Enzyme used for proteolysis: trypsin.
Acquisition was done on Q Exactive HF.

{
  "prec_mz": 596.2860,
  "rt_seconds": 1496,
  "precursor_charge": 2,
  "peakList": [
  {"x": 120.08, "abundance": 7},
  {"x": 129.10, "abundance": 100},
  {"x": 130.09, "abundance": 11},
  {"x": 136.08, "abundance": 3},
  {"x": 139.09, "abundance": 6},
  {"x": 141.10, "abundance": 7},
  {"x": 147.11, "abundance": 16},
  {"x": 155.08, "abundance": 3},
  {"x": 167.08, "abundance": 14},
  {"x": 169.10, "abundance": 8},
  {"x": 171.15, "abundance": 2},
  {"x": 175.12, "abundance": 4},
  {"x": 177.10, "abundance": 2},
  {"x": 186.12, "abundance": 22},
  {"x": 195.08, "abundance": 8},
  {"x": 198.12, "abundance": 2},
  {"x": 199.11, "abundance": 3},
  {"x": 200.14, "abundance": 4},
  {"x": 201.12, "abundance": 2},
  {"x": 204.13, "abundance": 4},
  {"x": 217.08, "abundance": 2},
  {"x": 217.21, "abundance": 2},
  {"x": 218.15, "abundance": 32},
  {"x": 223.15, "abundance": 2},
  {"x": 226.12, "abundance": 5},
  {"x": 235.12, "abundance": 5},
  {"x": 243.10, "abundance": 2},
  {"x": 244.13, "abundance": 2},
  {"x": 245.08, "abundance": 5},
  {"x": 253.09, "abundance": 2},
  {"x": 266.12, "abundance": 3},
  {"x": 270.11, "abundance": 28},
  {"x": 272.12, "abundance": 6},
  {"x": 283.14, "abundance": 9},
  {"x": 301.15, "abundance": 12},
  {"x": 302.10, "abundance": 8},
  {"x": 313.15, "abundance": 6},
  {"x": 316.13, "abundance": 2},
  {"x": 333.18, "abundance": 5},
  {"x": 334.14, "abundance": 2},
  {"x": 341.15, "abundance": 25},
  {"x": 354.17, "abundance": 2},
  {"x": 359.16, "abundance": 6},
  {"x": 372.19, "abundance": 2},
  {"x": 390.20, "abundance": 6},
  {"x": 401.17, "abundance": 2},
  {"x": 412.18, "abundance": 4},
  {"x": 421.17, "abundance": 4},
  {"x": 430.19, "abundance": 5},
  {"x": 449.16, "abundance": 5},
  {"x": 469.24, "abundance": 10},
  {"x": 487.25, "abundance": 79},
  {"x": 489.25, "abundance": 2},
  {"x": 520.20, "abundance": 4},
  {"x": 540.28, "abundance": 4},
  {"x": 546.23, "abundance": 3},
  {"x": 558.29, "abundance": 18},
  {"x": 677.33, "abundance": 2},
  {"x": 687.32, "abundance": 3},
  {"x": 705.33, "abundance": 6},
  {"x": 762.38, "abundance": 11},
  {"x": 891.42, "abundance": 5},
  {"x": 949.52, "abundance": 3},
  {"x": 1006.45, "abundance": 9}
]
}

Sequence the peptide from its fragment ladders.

Converting the precursor at m/z 596.2860 (2+) to neutral mass gives 1190.557 Da.

y ions: C-terminus first, starting mass water plus a proton (19.018):
y1 147.11: +128.09 = K
y2 218.15: +71.04 = A
y3 333.18: +115.03 = D
y4 390.20: +57.02 = G
y5 487.25: +97.05 = P
y6 558.29: +71.04 = A
y8 762.38: +204.09 = a gap consistent with F + G
y9 891.42: +129.04 = E
y10 1006.45: +115.03 = D
From the last y ion to the intact peptide (MH+): 185.11 = a gap consistent with G + K

b series, read from the N-terminus, beginning at a proton (1.007):
b2 186.12: +185.11 = a gap consistent with G + K
b3 301.15: +115.03 = D
b4 430.19: +129.04 = E

These steps get as far as <185.11>DE<204.09>APGDAK, leaving the gaps open.

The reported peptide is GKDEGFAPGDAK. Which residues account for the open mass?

Gap 185.11 -> GK (185.116)
Gap 204.09 -> GF (204.090)
Its calculated mass is 1190.557 Da, and the precursor gives 1190.557.

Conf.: 99%
What each peak is: imm. F = 120.08 | y1-H2O = 129.10 | y1-NH3 = 130.09 | y1 = 147.11 | int. PG = 155.08 | b2-NH3 = 169.10 | b2 = 186.12 | y2-H2O = 200.14 | y2-NH3 = 201.12 | int. DE-CO = 217.08 | y2 = 218.15 | int. APG = 226.12 | int. KD = 244.13 | int. DE = 245.08 | int. PGD = 270.11 | b3-H2O = 283.14 | b3 = 301.15 | int. DEG = 302.10 | int. EGF-H2O = 316.13 | y3 = 333.18 | int. EGF = 334.14 | int. APGD = 341.15 | y4-H2O = 372.19 | y4 = 390.20 | b4-H2O = 412.18 | b4 = 430.19 | int. DEGF = 449.16 | y5-H2O = 469.24 | y5 = 487.25 | y6-H2O = 540.28 | y6 = 558.29 | y8 = 762.38 | y9 = 891.42 | y10 = 1006.45